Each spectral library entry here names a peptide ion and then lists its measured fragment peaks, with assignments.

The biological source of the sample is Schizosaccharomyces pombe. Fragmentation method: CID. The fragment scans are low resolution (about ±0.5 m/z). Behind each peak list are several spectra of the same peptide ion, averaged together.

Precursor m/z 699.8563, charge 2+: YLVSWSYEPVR
1. 249.2|20 (a2)
2. 277.1|24 (b2)
3. 331.2|5
4. 371.3|37 (y3)
5. 372.2|5 (y3 M+1)
6. 376.2|9 (b3)
7. 445.2|4 (b4-18)
8. 463.3|7 (b4)
9. 468.6|4
10. 482.2|6 (y4-18)
11. 500.3|31 (y4)
12. 501.3|4 (y4 M+1)
13. 532.2|17
14. 550.1|6
15. 551.2|4
16. 552.8|7
17. 561.7|8 (y9^2)
18. 568.4|8
19. 614.2|4
20. 618.3|4 (y10^2)
21. 619.2|5
22. 621.4|6
23. 629.4|7
24. 631.3|16 (b5-18)
25. 632.1|5
26. 647.5|5
27. 649.2|19 (b5)
28. 650.3|5 (b5 M+1)
29. 657.5|4
30. 663.3|46 (y5)
31. 664.4|14 (y5 M+1)
32. 669.3|7
33. 671.1|4
34. 673.0|6
35. 677.7|5
36. 679.2|5
37. 681.0|18
38. 682.1|24
39. 683.3|7
40. 686.8|7
41. 691.4|5
42. 718.3|8 (b6-18)
43. 736.4|7 (b6)
44. 750.3|100 (y6)
45. 751.3|19 (y6 M+1)
46. 769.3|4
47. 782.2|5
48. 881.3|7 (b7-18)
49. 899.5|5 (b7)
50. 911.2|7
51. 936.4|46 (y7)
52. 937.5|13 (y7 M+1)
53. 992.4|4
54. 1005.5|7 (y8-18)
55. 1010.3|14 (b8-18)
56. 1011.3|5 (b8-18 M+1)
57. 1023.5|97 (y8)
58. 1024.5|24 (y8 M+1)
59. 1028.3|14 (b8)
60. 1029.3|5 (b8 M+1)
61. 1104.6|4
62. 1122.5|57 (y9)
63. 1123.5|19 (y9 M+1)
64. 1224.5|4 (b10)
Posterior probability: 99%

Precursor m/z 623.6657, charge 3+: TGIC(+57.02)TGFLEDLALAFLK
1. 295.3|4
2. 359.0|9
3. 366.6|8
4. 392.5|5
5. 400.0|9
6. 400.8|11
7. 401.8|13
8. 407.3|42 (y3)
9. 447.5|4
10. 478.2|50 (y4)
11. 479.5|12
12. 480.9|11
13. 490.5|9 (b9^2)
14. 501.2|8 (y9-18^2)
15. 510.2|14 (y9^2)
16. 518.2|14
17. 545.8|19
18. 555.0|4
19. 567.3|13 (y10^2)
20. 571.3|15
21. 579.6|20
22. 581.3|12
23. 582.3|14
24. 587.8|33
25. 591.3|70 (y5)
26. 592.4|21 (y5 M+1)
27. 596.3|12
28. 639.7|36 (b12^2)
29. 640.6|21
30. 662.5|42 (y6)
31. 663.5|26
32. 696.5|52 (b13^2)
33. 719.3|12 (b7-18 or y13^2)
34. 722.5|9
35. 732.2|100 (b14^2)
36. 737.2|38 (b7)
37. 751.7|16
38. 775.8|26
39. 781.2|8
40. 805.2|34
41. 805.8|47 (b15^2)
42. 832.1|16
43. 833.7|6
44. 849.1|12
45. 850.4|20 (b8)
46. 1094.0|31
47. 1096.5|4
48. 1261.5|14
49. 1278.5|5 (b12)
Posterior probability: 99%

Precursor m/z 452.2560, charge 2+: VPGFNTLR
1. 169.2|1 (a2)
2. 197.1|2
3. 373.2|1
4. 389.3|1 (y3)
5. 394.0|2
6. 402.9|100 (y7^2)
7. 403.7|2
8. 443.0|4
9. 443.5|2 (precursor-18^2)
10. 503.4|4 (y4)
11. 650.5|2 (y5)
12. 707.4|16 (y6)
13. 708.5|5 (y6 M+1)
14. 804.5|4 (y7)
15. 805.5|1 (y7 M+1)
Posterior probability: 99%

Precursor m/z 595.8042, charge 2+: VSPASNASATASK
1. 406.3|1 (y4)
2. 493.9|6 (y11-18^2)
3. 502.9|100 (y11^2)
4. 546.4|3
5. 564.3|2 (y6)
6. 578.2|2
7. 586.9|8 (precursor-18^2)
8. 635.4|1
9. 749.4|2 (y8)
10. 836.4|3 (y9)
11. 1004.4|4 (y11)
Posterior probability: 99%